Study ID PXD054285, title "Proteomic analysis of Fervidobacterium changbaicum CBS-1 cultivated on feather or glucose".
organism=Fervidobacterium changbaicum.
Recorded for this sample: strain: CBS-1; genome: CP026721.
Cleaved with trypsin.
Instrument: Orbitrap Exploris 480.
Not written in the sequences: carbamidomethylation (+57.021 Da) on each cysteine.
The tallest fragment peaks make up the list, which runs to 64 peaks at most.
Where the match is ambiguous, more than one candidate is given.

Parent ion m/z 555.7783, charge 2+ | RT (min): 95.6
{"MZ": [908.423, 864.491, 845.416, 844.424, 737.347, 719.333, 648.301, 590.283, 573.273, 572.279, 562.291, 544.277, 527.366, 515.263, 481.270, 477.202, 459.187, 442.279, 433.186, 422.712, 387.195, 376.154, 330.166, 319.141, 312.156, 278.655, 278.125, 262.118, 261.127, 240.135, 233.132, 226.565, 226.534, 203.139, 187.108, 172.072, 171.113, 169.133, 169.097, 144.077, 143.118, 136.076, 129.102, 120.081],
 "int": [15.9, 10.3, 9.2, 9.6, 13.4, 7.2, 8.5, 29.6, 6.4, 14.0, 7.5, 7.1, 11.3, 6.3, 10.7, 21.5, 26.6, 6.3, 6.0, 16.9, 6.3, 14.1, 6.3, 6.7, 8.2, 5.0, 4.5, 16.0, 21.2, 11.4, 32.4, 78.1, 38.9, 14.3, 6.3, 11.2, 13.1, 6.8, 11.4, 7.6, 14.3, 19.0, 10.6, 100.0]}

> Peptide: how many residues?
A total of 10 residues.

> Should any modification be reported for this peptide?
Yes - oxidation on M1.

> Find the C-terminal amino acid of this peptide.
A = alanine.

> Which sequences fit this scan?
1. M[Oxidation]IDTLFNGLA, probability 99%

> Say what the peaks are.
y2 = 203.139; b2 = 261.127; b3 = 376.154; b4 = 477.202; b5 = 590.283; b6 = 737.347; b8 = 908.423; b3-CH4SO = 312.156; b4-H2O = 459.187; b5-H2O = 572.279; b8-CH4SO = 844.424; a2 = 233.132; a5 = 562.291; internal GL-CO = 143.118; internal NG-CO = 144.077; internal GL = 171.113; internal NG = 172.072; internal FN = 262.118; internal FNG = 319.141; internal IDT = 330.166; immonium F = 120.081

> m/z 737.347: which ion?
The identity of the m/z 737.347 peak is b6: the first 6 residues (MIDTLF), charge 1+.

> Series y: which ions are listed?
y2.